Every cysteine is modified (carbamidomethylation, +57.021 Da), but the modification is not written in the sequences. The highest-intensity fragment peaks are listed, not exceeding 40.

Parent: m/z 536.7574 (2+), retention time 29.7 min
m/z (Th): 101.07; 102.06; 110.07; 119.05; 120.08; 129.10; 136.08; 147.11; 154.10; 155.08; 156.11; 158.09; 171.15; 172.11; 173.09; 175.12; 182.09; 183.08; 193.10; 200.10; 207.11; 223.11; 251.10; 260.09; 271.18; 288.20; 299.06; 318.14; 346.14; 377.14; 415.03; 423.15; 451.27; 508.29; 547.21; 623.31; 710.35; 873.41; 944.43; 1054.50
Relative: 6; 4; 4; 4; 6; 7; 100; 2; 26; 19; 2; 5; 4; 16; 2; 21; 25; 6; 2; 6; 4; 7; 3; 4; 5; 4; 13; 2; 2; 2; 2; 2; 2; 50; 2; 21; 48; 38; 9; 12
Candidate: QAYSDGYLR
Certainty: 99%
Formula: C47H69N13O16; Matched intensity: 75%; Bond coverage: 7 of 8; Protein: Fumarate hydratase (TPE_2044, S6A161)
Fragment assignments: 101.07 (a1), 136.08 (Y immonium), 158.09 (y1-17), 172.11 (a2), 175.12 (y1), 182.09 (b2-18), 183.08 (b2-17), 200.10 (b2), 223.11 (internal YS-28), 251.10 (internal YS), 260.09 (internal SDG), 271.18 (y2-17), 288.20 (y2), 346.14 (b3-17), 423.15 (internal YSDG), 451.27 (y3), 508.29 (y4), 547.21 (b5-18), 623.31 (y5), 710.35 (y6), 873.41 (y7)

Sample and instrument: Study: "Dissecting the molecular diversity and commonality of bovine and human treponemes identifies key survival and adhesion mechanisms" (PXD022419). Experimental condition: organism: Treponema pedis; material: cell pellet. Protease used: trypsin. The instrument in this experiment was Q Exactive.